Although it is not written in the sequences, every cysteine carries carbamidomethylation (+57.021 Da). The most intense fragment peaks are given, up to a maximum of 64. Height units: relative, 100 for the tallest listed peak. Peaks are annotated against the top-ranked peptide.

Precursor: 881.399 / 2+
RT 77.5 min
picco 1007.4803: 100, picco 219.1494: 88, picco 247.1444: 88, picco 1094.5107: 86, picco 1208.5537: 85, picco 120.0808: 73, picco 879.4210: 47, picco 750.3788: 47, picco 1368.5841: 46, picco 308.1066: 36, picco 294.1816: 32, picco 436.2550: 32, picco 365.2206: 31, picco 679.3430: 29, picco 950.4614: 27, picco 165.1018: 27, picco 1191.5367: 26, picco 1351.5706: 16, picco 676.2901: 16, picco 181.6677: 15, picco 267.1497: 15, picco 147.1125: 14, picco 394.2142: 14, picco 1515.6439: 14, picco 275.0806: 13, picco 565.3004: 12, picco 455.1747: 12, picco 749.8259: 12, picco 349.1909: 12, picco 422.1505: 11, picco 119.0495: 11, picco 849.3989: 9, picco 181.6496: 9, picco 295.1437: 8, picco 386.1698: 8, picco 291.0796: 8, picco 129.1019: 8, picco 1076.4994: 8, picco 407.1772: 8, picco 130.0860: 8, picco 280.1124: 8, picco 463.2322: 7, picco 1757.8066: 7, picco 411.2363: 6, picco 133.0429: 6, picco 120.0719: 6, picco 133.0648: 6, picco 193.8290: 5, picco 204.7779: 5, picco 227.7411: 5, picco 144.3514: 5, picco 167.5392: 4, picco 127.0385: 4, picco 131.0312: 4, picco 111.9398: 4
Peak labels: 1007.4803 -> y10, 219.1494 -> a2, 247.1444 -> b2, 1094.5107 -> y11, 1208.5537 -> y12, 120.0808 -> immonium F, 879.4210 -> y8, 750.3788 -> y7, 1368.5841 -> y13, 308.1066 -> internal FC, 294.1816 -> y2, 436.2550 -> y4, 365.2206 -> y3, 679.3430 -> y6, 950.4614 -> y9, 1191.5367 -> y12-NH3, 1351.5706 -> y13-NH3, 676.2901 -> y13-NH3(2+), 267.1497 -> internal FF-CO, 147.1125 -> y1, 394.2142 -> b3, 1515.6439 -> y14, 275.0806 -> internal CN, 565.3004 -> y5, 455.1747 -> internal FFC, 749.8259 -> y14-NH3(2+), 422.1505 -> internal FCN, 295.1437 -> internal FF, 386.1698 -> internal AEAN, 129.1019 -> y1-H2O, 1076.4994 -> y11-H2O, 130.0860 -> y1-NH3, 280.1124 -> internal FC-CO, 133.0429 -> immonium C(cam)
Hits:
1) VFFCNSGAEANEAAFK, probability 99%
Mods: only the fixed ones
Chemical formula: C78H112N20O25S
Cleavages seen: 14 of 15
Protein match: Acetylornithine aminotransferase (argD, P9WPZ7)
Location: 107-122
Order not fixed by the main ion series: V1-F2

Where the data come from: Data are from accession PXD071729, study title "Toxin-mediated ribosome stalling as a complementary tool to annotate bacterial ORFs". The sample comes from Mycobacterium tuberculosis H37Rv. The peptides come from proteins digested with trypsin. MS/MS acquired on Orbitrap Eclipse.